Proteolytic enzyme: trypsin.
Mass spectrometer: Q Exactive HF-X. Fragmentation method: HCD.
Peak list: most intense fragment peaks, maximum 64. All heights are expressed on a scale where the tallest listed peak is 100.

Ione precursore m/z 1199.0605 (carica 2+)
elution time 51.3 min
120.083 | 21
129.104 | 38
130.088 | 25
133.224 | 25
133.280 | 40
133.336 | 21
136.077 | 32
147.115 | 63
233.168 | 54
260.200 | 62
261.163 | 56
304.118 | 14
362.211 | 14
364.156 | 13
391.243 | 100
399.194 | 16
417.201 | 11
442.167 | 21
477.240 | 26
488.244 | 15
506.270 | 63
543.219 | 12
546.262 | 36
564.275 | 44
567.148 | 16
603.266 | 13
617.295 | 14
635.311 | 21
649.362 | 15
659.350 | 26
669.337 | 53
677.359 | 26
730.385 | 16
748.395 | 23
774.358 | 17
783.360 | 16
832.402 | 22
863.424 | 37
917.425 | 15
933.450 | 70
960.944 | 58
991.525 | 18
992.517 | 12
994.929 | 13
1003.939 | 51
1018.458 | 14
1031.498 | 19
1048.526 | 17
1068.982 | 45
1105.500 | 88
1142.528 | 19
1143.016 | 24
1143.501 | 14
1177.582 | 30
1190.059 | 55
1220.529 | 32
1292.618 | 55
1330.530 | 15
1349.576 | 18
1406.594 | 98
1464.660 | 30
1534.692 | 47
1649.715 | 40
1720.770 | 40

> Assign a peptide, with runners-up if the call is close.
1) IFTDSLADKGEDGDTYYDMIK, probability 0.99

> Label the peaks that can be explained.
391.243 [y3], 1406.594 [y12], 1105.500 [y9], 933.450 [y7], 506.270 [y4], 147.115 [y1], 260.200 [y2], 960.944 [y17++], 261.163 [b2], 1190.059 [precursor-H2O++], 1292.618 [b12], 233.168 [a2], 669.337 [y5], 1003.939 [b18++], 1534.692 [y13], 1068.982 [y19++], 564.275 [b5], 1720.770 [y15], 1649.715 [y14], 129.104 [y1-H2O], 863.424 [b8], 546.262 [b5-H2O], 136.077 [imm(Y)], 1220.529 [y10], 1464.660 [b14], 1177.582 [b11], 659.350 [b6-H2O], 477.240 [b4], 677.359 [b6], 130.088 [y1-NH3], 748.395 [b7], 832.402 [y6], 120.083 [imm(F)], 442.167 [int YYD], 991.525 [b9], 1349.576 [y11], 774.358 [b15-H2O++], 783.360 [b15++], 730.385 [b7-H2O], 649.362 [a6], 917.425 [y16++], 362.211 [b3], 1018.458 [y18++], 304.118 [int TDS], 364.156 [int FTD], 994.929 [b18-H2O++], 543.219 [int DTYY], 417.201 [int TDSL]